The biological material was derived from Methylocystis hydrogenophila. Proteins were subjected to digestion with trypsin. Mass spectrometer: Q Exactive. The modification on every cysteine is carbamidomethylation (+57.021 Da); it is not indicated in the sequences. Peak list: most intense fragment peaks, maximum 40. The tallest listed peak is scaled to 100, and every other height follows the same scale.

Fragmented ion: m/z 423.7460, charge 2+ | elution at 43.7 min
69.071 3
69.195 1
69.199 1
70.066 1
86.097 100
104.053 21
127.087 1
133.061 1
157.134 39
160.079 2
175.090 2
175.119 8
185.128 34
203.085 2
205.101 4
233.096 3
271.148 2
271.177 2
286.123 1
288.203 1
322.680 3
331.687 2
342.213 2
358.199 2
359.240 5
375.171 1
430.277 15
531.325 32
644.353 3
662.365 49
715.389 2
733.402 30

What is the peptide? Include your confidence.
  IAMTAAIR | 99%

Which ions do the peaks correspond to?
175.119 = y1+; 288.203 = y2+; 359.240 = y3+; 430.277 = y4+; 531.325 = y5+; 662.365 = y6+; 331.687 = y6++; 733.402 = y7+; 185.128 = b2+; 271.177 = y2-NH3+; 342.213 = y3-NH3+; 644.353 = y6-H2O+; 322.680 = y6-H2O++; 715.389 = y7-H2O+; 358.199 = y7-H2O++; 157.134 = a2+; 175.090 = int. AM-CO; 203.085 = int. AM; 205.101 = int. MT-CO; 233.096 = int. MT; 375.171 = int. AMTA; 86.097 = Imm-L/I; 104.053 = Imm-M